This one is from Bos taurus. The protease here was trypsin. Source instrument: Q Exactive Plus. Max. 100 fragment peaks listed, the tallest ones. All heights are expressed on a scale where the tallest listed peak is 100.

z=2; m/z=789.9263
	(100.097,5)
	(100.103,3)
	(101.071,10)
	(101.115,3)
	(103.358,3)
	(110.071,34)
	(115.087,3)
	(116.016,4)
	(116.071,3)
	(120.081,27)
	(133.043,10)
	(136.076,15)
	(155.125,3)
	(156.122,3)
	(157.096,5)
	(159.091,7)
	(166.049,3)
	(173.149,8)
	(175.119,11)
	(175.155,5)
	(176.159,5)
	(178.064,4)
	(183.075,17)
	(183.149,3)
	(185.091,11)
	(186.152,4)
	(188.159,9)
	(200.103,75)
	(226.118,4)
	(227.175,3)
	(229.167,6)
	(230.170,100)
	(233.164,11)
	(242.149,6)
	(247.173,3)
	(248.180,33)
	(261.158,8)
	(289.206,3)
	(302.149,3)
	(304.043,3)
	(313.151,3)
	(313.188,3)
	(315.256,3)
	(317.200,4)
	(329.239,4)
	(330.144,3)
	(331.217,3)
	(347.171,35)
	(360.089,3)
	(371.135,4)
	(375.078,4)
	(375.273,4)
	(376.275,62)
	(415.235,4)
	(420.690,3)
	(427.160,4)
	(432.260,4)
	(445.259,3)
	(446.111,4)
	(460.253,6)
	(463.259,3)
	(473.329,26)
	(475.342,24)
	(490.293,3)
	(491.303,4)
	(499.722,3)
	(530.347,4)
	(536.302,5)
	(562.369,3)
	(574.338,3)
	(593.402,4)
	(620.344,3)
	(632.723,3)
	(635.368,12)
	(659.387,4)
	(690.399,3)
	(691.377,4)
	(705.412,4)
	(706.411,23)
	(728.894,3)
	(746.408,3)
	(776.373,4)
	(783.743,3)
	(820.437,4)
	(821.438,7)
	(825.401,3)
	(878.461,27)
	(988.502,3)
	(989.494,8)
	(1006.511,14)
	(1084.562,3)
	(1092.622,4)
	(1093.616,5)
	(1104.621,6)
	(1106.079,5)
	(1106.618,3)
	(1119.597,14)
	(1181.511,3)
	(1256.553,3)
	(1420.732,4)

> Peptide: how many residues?
The peptide has 12 residues.

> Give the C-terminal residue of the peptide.
Lysine (K).

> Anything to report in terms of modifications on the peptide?
Yes, the peptide bears carbamidomethylation on C10 and a TMT 6/10/11-plex tag on K12.

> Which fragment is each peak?
mz,ion
376.275,y(1)
475.342,y(2)
635.368,y(3)
706.411,y(4)
821.438,y(5)
878.461,y(6)
1006.511,y(7)
1119.597,y(8)
200.103,b(2)
347.171,b(3)
460.253,b(4)
988.502,y(7)-H2O
989.494,y(7)-NH3
183.075,b(2)-NH3
330.144,b(3)-NH3
432.260,a(4)
101.071,Q immonium
120.081,F immonium
133.043,C(cam) immonium
230.170,cleaved tag

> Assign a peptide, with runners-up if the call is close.
AQFILQGDAC(cam)VK(tmt) (0.99)